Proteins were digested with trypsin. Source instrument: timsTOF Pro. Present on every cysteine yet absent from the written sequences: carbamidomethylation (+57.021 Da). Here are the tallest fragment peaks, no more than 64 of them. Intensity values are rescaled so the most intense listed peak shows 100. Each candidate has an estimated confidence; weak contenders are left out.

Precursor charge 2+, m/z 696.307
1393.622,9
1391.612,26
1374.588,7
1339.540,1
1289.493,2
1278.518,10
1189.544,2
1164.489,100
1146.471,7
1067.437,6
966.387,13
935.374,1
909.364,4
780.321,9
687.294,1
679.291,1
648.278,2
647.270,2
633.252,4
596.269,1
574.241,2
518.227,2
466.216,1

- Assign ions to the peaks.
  {"518.227": "y5", "633.252": "y6 +D", "780.321": "y7 +F", "909.364": "y8 +E", "966.387": "y9 +G", "1067.437": "y10 +T", "1164.489": "y11 +P", "1278.518": "y12 +N", "1146.471": "y11-H2O", "574.241": "y11-NH3++", "687.294": "precursor-H2O++", "1391.612": "precursor"}

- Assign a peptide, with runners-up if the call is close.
  LNPTGEFDGNDGR (99%)